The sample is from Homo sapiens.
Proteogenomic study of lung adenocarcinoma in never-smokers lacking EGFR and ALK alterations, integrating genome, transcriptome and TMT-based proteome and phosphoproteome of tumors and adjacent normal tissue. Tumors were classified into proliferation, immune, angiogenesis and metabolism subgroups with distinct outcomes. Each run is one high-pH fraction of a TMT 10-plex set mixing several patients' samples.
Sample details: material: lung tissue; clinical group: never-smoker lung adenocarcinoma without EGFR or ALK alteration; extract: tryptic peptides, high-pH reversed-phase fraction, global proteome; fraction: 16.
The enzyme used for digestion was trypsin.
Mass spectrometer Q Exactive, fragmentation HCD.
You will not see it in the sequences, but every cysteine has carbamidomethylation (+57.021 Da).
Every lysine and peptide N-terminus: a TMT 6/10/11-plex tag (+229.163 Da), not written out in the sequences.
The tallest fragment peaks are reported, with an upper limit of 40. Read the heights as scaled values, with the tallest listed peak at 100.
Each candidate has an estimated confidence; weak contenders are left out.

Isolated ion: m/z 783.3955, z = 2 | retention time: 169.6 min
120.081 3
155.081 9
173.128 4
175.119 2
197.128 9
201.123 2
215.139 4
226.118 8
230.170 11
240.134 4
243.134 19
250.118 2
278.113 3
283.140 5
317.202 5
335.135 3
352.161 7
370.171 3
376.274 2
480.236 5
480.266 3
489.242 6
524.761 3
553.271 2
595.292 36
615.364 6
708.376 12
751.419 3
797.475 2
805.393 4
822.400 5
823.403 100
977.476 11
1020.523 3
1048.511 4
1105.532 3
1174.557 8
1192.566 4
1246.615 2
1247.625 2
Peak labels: 317.202 (b1), 480.266 (b2), 595.292 (b3), 708.376 (b4), 823.403 (b5), 977.476 (b7), 1048.511 (b8), 1105.532 (b9), 1192.566 (b10), 243.134 (y2-H2O), 805.393 (b5-H2O), 1174.557 (b10-H2O), 1020.523 (a8), 155.081 (internal PG), 173.128 (internal SL-CO), 201.123 (internal SL), 226.118 (internal PGA), 283.140 (internal PGAG), 370.171 (internal PGAGS), 230.170 (tag ion)
Hits:
* SYDLDPGAGSLEI, 0.99
Modifications: only the fixed ones; Formula: C66[13C]4H109N14[15N]O25; Mass error: -3.8 ppm; Order not shown by the fragments: P6-G7, L11-I13